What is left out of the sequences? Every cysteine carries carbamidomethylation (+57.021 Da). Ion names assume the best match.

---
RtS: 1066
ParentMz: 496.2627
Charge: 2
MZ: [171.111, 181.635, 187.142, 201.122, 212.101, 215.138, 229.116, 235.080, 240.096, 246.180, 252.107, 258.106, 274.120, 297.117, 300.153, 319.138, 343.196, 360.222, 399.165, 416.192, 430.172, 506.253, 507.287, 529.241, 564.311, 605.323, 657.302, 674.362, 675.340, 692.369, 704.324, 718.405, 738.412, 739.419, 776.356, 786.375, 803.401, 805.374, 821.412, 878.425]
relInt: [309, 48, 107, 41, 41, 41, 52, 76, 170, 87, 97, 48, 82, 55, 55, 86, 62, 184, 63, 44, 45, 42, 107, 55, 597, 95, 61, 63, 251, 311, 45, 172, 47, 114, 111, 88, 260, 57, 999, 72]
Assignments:
246.180 → y2 +VK
360.222 → y3 +N
507.287 → y4 +F
564.311 → y5 +G
692.369 → y6 +Q
821.412 → y7 +E
171.111 → b2 +AV
300.153 → b3 +E
343.196 → y3-NH3
675.340 → y6-NH3
803.401 → y7-H2O
201.122 → internal VE-CO
229.116 → internal VE
240.096 → internal EQ-H2O
258.106 → internal EQ
319.138 → internal GFN
Likeliest peptide: AVEQGFNVK
Est. probability: 0.99
Next best: none close
Calculated monoisotopic mass: 990.5134 Da | Error: -2.6 ppm | Matched intensity: 68% | Cleavages seen: 6 of 8 | From protein: V-type proton ATPase subunit B (VMA2, P16140) | Precursor neutral mass: 990.511 Da

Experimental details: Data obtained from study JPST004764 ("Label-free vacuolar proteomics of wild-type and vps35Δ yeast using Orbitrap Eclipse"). Sampled organism(s): Saccharomyces cerevisiae. Recorded for this sample: strain: BY4741; material: isolated vacuoles; genotype: vps35 deletion; time: stationary phase. For digestion, trypsin was used. Run on Orbitrap Eclipse, fragmented with HCD.